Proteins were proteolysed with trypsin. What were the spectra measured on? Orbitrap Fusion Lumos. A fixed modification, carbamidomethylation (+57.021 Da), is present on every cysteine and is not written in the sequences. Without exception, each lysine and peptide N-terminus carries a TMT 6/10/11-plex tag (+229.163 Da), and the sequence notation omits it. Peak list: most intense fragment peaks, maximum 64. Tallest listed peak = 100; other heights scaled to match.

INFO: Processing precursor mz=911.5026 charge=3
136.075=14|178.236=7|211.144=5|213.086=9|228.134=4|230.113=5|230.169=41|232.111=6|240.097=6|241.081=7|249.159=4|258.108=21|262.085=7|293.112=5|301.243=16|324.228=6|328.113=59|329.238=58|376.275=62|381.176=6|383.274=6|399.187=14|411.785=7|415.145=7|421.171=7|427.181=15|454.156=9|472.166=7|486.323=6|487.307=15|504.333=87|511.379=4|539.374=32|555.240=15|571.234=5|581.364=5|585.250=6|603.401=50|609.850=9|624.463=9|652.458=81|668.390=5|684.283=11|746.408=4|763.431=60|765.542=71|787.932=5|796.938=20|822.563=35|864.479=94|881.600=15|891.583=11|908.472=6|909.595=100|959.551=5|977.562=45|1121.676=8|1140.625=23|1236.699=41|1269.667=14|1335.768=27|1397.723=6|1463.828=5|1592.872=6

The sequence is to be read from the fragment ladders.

Converting the precursor at m/z 911.5026 (3+) to neutral mass gives 2731.486 Da.

The y series goes from the C-terminus, and its starting value is water plus a proton (19.018):
y1 376.275: +357.257 = K(+229.16)
y2 504.333: +128.058 = Q
y3 603.401: +99.068 = V
y4 763.431: +160.030 = C(+57.02)
y5 864.479: +101.048 = T
y6 977.562: +113.083 = L/I
y7 1140.625: +163.063 = Y
y8 1269.667: +129.042 = E
y9 1397.723: +128.056 = Q
The last y ion falls 1334.77 short of MH+, which corresponds to an unassigned stretch

b series, read from the N-terminus, beginning at a proton (1.007):
b1 329.238: +328.231 = V with the terminal +229.16
b3 539.374: +210.136 = a gap that could be L/I + P
b4 652.458: +113.084 = L/I
b5 765.542: +113.084 = L/I
b6 822.563: +57.021 = G
b7 909.595: +87.032 = S
b9 1121.676: +212.081 = a gap that could be D + P
b10 1236.699: +115.023 = D
b11 1335.768: +99.069 = V
b12 1463.828: +128.060 = Q
b13 1592.872: +129.044 = E

Reading, N- to C-terminus: V{210.136}LLGS{212.081}DVQEYLTCVQK (unresolved stretches are given as masses). Each L may be isoleucine.

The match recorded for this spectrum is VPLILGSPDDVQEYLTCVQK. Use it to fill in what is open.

210.136 Da is PL, whose residues add up to 210.137.
212.081 Da is PD, whose residues add up to 212.080.
Its calculated mass is 2731.487 Da, and the precursor gives 2731.486.

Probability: 99%
Fragment ions: Y immonium 136.075, PL internal 211.144, PD internal 213.086, VQ internal 228.134, QE-CO internal 230.113, whole tag 230.169, QE-H2O internal 240.097, QE internal 258.108, TC internal 262.085, EY internal 293.112, a(1) 301.243, PLI internal 324.228, PDD internal 328.113, b(1) 329.238, y(1) 376.275, SPDD internal 415.145, QEY internal 421.171, PDDV internal 427.181, y(2)-H2O 486.323, y(2)-NH3 487.307, y(2) 504.333, a(3) 511.379, b(3) 539.374, PDDVQ internal 555.240, PLILGS internal 581.364, y(3) 603.401, a(4) 624.463, b(4) 652.458, PDDVQE internal 684.283, y(4)-NH3 746.408, y(4) 763.431, b(5) 765.542, b(6) 822.563, y(5) 864.479, a(7) 881.600, b(7)-H2O 891.583, b(7) 909.595, y(6)-H2O 959.551, y(6) 977.562, b(9) 1121.676, y(7) 1140.625, b(10) 1236.699, y(8) 1269.667, b(11) 1335.768, y(9) 1397.723, b(12) 1463.828, b(13) 1592.872